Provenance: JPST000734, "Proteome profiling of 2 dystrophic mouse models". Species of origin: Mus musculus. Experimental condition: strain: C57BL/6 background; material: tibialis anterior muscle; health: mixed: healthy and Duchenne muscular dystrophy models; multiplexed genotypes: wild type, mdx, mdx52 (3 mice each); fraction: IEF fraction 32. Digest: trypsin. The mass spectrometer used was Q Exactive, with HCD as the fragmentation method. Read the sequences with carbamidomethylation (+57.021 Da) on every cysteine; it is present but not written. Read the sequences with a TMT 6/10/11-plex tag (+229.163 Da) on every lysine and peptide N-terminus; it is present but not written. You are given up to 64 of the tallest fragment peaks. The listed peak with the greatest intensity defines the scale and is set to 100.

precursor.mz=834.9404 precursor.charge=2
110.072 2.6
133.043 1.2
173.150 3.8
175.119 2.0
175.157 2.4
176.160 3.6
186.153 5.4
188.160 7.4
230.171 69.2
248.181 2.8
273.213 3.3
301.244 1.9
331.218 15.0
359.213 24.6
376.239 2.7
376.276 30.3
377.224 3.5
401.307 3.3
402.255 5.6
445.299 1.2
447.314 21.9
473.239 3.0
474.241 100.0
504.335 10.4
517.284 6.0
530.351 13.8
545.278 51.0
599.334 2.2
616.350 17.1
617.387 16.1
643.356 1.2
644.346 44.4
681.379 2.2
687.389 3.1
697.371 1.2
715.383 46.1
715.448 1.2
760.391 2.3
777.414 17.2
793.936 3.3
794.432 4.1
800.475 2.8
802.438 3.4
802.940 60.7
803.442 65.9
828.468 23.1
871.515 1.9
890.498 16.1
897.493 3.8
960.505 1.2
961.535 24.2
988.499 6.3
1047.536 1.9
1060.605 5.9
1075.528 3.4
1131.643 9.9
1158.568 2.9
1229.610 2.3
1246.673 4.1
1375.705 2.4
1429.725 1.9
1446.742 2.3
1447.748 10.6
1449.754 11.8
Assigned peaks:
m/z 376.28: y1 +K
m/z 447.31: y2 +A
m/z 681.38: y4 +SM(ox)
m/z 359.21: b1 +E
m/z 474.24: b2 +D
m/z 545.28: b3 +A
m/z 644.35: b4 +V
m/z 715.38: b5 +A
m/z 828.47: b6 +L
m/z 988.50: b7 +C
m/z 1075.53: b8 +S
m/z 530.35: y3-CH4SO
m/z 617.39: y4-CH4SO
m/z 777.41: y5-CH4SO
m/z 890.50: y6-CH4SO
m/z 961.54: y7-CH4SO
m/z 1060.61: y8-CH4SO
m/z 1131.64: y9-CH4SO
m/z 1246.67: y10-CH4SO
m/z 697.37: b5-H2O
m/z 1158.57: b9-CH4SO
m/z 1229.61: b10-CH4SO
m/z 331.22: a1
m/z 517.28: a3
m/z 616.35: a4
m/z 687.39: a5
m/z 800.48: a6
m/z 960.51: a7
m/z 1047.54: a8
m/z 802.94: prec-CH4SO²⁺
m/z 133.04: immonium C(cam)
m/z 230.17: cleaved tag
m/z 803.44: prec-CH4SO²⁺ 13C
Shortlist:
1) EDAVALCSM(ox)AK, probability 0.99
Intensity explained: 86% | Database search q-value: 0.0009 | From protein: Isobutyryl-CoA dehydrogenase, mitochondrial (Acad8, Q9D7B6) | Protein positions: 343-353 | Residues the ladder does not order: none